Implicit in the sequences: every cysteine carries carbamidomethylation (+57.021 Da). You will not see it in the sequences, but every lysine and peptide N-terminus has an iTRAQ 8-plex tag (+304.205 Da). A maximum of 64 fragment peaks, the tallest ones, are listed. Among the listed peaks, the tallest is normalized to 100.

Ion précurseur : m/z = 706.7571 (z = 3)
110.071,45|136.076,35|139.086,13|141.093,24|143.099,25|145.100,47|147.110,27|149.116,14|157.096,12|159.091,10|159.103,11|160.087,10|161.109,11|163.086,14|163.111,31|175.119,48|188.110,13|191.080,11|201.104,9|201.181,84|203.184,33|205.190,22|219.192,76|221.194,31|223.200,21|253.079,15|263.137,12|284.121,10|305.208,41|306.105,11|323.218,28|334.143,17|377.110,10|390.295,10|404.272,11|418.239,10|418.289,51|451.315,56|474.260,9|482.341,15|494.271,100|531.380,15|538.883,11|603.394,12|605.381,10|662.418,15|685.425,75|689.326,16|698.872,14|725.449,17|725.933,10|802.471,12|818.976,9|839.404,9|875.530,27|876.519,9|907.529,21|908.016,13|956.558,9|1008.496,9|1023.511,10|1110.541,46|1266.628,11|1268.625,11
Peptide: IIKLEEDM[Oxidation]AK (strong)
Modified residues: oxidation on M8
Molecular formula: C73[13C]21H164N21[15N]3O27S
Calculated mass: 2117.2534 Da
Explained intensity: 18%
Interpreted peaks: [(390.295, "a1"), (418.289, "b1"), (451.315, "y1"), (482.341, "b3++"), (531.380, "b2"), (538.883, "b4++"), (603.394, "b5++"), (685.425, "precursor-CH4SO+++"), (725.449, "b7++")]

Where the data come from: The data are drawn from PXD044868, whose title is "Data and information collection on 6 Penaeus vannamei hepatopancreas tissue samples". Source organism: Penaeus vannamei. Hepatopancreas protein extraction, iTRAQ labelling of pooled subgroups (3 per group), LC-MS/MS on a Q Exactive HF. Recorded for this sample: material: hepatopancreas; treatment: white spot syndrome virus infection; time: 12 h post infection. Protein cleavage by trypsin. The measurements were made on Q Exactive HF.